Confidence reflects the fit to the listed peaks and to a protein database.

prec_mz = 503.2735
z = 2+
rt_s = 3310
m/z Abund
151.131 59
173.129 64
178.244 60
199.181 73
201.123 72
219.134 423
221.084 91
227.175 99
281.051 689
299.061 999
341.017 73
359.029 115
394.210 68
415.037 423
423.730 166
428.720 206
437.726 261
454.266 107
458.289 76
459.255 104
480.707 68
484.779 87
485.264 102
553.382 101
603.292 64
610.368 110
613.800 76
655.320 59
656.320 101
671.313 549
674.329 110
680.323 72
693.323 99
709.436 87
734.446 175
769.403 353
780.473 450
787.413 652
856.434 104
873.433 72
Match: ERM(ox)GLAISL (prob. 0.99)
Chemical formula: C42H76N12O14S
Calculated monoisotopic mass: 1004.5325 Da
Error: -0.0 ppm
Matched intensity: 31%
Cleavages seen: 4 of 8
Protein: ATP-dependent RNA helicase DDX1 (DDX1, Q92499)
Organism: Homo sapiens
Precursor neutral mass: 1004.532 Da
Marked peaks:
787.41  b7
219.13  y2
769.40  b7-18
437.73  b8^2
428.72  b8-18^2
674.33  b6
856.43  b8-18
656.32  b6-18
201.12  y2-18
394.21  b7^2
603.29  b5

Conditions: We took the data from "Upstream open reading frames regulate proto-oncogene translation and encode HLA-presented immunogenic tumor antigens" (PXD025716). The biological material was derived from Homo sapiens. Conditions of this sample: material: CD34-enriched hematopoietic progenitor cells from mobilized blood; clinical group: benign (no hematological malignancy); extract: HLA class I peptides (W6/32 immunoaffinity); method: nano-LC-MS/MS, Orbitrap Fusion Lumos, CID, positive. Data were acquired on peptides that had not been treated with a protease. Spectra were acquired by CID fragmentation.